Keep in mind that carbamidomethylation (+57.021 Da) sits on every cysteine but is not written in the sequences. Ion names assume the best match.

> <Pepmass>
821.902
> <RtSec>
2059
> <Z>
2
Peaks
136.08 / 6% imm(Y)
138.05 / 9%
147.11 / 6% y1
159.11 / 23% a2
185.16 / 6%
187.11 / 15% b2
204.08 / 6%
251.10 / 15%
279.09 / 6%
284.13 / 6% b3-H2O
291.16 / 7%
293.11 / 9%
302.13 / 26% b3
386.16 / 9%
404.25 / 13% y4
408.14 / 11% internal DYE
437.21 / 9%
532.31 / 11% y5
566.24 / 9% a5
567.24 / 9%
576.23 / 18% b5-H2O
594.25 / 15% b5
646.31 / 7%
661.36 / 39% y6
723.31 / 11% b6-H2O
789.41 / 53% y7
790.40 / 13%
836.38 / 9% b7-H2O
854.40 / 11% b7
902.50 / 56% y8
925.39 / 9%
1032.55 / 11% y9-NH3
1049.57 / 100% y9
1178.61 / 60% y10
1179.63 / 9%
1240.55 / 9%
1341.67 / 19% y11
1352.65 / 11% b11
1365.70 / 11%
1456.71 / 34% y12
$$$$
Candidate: SVDYEFLQEQLGSK (99%)
Monoisotopic mass: 1641.7886 Da | Share of listed intensity explained: 80% | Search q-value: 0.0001 | Taxon: Actinidia chinensis | Neutral mass: 1641.789 Da

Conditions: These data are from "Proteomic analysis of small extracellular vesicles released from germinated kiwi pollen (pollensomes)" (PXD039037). Sample source (organism): Actinidia chinensis. Experimental condition: material: extracellular vesicles from pollen; treatment: germinated pollen; medium: germination medium (10% sucrose, boric acid, calcium nitrate). Digestion enzyme: trypsin. Instrument of acquisition: TripleTOF 6600.